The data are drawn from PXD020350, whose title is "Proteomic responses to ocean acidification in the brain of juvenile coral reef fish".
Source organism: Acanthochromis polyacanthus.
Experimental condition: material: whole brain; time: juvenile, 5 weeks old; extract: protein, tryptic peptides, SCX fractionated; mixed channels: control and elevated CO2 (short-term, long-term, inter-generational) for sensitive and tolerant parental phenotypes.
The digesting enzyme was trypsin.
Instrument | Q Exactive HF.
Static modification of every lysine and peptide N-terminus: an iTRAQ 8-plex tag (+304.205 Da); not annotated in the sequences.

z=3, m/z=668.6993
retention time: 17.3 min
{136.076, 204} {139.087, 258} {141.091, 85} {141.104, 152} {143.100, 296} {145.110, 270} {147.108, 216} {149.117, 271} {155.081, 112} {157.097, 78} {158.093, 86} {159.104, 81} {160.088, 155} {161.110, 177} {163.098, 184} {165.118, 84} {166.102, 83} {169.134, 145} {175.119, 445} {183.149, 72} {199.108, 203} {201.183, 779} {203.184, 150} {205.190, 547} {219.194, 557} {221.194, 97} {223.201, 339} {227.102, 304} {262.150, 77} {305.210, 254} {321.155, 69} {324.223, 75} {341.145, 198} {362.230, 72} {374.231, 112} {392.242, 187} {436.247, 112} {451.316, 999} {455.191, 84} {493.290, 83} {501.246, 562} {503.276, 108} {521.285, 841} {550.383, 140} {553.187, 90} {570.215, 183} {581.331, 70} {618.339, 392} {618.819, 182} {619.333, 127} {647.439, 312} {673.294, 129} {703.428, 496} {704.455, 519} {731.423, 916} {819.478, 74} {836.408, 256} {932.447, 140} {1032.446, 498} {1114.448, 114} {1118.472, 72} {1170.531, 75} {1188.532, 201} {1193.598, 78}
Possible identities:
#1 SEPIPENNDGPVK: 99%
Theoretical neutral mass: 2003.0785 Da | Matched intensity: 38% | Cleavages seen: 9 of 12 | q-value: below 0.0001 | Source protein: Protein disulfide-isomerase (A0A3Q1H9U4) | Protein positions: 348-360 | Species: Acanthochromis polyacanthus | Order not shown by the fragments: P5-N8
Labelled peaks:
451.32  y1
550.38  y2
647.44  y3
324.22  y3++
704.46  y4
819.48  y5
392.24  b1
521.29  b2
618.34  b3
731.42  b4
503.28  b2-H2O
493.29  a2
703.43  a4
341.15  int(PEN)
570.22  int(PENND)
305.21  intact tag